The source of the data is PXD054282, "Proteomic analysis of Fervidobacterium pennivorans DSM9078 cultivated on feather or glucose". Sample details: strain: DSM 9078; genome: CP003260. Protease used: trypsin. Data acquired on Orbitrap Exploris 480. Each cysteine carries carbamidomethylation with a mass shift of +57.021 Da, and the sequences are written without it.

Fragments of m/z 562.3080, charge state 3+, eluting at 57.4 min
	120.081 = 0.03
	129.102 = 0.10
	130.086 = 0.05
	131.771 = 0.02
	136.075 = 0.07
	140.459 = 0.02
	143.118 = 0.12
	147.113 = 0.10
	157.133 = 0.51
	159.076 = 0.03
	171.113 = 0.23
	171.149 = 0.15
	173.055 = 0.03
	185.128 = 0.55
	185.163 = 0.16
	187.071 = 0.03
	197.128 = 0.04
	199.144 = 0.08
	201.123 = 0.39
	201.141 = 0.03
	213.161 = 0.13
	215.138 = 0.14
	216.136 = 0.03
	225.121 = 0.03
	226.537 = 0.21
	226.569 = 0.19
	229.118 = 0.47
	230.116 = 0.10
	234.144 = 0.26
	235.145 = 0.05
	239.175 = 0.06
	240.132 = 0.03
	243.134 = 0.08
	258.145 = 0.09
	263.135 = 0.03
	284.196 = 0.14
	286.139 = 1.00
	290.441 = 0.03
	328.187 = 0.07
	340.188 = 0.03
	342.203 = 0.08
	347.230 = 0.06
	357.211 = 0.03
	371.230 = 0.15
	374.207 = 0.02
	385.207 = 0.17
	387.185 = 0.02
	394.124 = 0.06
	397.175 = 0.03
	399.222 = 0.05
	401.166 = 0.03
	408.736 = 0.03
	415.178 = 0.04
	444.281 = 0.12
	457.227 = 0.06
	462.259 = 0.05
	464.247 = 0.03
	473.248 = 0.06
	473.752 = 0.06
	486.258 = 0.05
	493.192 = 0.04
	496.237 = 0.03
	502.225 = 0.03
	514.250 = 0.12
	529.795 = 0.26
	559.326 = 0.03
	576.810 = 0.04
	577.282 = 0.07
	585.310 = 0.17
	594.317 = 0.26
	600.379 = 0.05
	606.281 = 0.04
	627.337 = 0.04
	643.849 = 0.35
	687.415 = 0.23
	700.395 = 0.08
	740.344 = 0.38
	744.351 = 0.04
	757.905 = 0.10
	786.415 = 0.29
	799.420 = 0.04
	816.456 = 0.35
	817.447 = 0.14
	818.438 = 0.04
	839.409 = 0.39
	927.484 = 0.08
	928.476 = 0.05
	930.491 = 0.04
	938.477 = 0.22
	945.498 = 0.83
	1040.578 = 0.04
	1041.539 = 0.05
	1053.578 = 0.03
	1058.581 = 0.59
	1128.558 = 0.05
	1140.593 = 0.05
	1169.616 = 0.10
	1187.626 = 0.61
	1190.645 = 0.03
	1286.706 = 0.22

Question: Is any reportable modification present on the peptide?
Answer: Modifications to report: none.

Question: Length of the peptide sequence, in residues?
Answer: Length: 15 residues.

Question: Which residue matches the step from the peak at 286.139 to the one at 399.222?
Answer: Observed difference: 113.083. Matching residue: leucine or isoleucine (L/I). Residue mass: 113.084.

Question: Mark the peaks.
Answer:
- 147.113: y1 +K
- 234.144: y2 +S
- 347.230: y3 +L
- 444.281: y4 +P
- 600.379: y5 +R
- 687.415: y6 +S
- 816.456: y7 +E
- 408.736: y7++
- 945.498: y8 +E
- 473.248: y8++
- 1058.581: y9 +I
- 529.795: y9++
- 1187.626: y10 +E
- 594.317: y10++
- 1286.706: y11 +V
- 643.849: y11++
- 700.395: y12++ +I
- 757.905: y13++ +D
- 786.415: y14++ +G
- 171.113: b2 +IG
- 286.139: b3 +D
- 399.222: b4 +I
- 627.337: b6 +VE
- 129.102: y1-H2O
- 130.086: y1-NH3
- 216.136: y2-H2O
- 927.484: y8-H2O
- 928.476: y8-NH3
- 464.247: y8-H2O++
- 1040.578: y9-H2O
- 1169.616: y10-H2O
- 585.310: y10-H2O++
- 143.118: a2
- 258.145: a3
- 371.230: a4
- 173.055: int. GD
- 185.163: int. IV-CO
- 201.123: int. LS
- 213.161: int. IV
- 215.138: int. EI-CO
- 229.118: int. DI
- 243.134: int. EI
- 328.187: int. DIV
- 342.203: int. IVE
- 385.207: int. GDIV
- 457.227: int. DIVE
- 502.225: int. EESR
- 473.752: y8++ 13C

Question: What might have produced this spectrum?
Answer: IGDIVEIEESRPLSK (prob. 99%)